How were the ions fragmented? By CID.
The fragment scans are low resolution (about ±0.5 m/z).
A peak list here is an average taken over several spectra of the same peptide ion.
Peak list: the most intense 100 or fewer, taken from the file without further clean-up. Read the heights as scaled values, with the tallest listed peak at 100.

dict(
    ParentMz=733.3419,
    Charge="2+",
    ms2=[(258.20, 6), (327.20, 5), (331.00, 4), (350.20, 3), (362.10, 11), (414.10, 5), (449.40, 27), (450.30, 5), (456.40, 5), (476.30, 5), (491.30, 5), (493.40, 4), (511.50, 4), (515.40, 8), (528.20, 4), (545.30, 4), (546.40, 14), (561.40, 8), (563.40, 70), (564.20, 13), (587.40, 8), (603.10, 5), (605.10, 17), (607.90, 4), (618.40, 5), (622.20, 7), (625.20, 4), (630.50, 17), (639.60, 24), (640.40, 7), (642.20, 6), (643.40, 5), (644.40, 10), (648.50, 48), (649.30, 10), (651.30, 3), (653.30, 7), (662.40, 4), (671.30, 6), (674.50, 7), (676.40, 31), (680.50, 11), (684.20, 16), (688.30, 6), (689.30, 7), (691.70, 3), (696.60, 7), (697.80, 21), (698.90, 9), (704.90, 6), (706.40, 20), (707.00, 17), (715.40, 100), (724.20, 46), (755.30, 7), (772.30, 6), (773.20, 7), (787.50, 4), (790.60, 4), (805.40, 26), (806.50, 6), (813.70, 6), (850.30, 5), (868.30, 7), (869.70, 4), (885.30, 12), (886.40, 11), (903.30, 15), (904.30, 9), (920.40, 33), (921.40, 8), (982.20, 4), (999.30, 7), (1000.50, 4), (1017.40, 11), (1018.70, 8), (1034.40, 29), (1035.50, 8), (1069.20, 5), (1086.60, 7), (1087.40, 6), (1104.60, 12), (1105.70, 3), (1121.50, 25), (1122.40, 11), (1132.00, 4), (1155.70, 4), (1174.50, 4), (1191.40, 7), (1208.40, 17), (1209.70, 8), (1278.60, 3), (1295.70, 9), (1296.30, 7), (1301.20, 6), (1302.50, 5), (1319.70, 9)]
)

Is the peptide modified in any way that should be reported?
The answer is no.

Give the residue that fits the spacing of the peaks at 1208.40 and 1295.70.
The gap is 87.30, which matches serine (S), residue mass 87.03.

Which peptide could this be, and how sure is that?
GLSSSNDEINSSQK
P(correct): 99%
Close rivals: none

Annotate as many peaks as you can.
b4-H2O 327.20; y3 362.10; b5-H2O 414.10; y4 449.40; y4 13C 450.30; b6-H2O 528.20; y5-H2O 545.30; b6 546.40; y10++ 561.40; y5 563.40; y11++ 605.10; y12++ 648.50; y6 676.40; parent-H2O++ 724.20; b8-H2O 772.30; b8-NH3 773.20; y7-H2O 787.50; y7 805.40; y7 13C 806.50; b9-H2O 885.30; b9 903.30; b9 13C 904.30; y8 920.40; y8 13C 921.40; b10 1017.40; y9 1034.40; y9 13C 1035.50; b11-H2O 1086.60; b11 1104.60; b11 13C 1105.70; y10 1121.50; y10 13C 1122.40; b12-NH3 1174.50; y11 1208.40; y12-NH3 1278.60; y12 1295.70; b13-NH3 1302.50; b13 1319.70

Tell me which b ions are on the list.
b6, b9, b10, b11 and b13.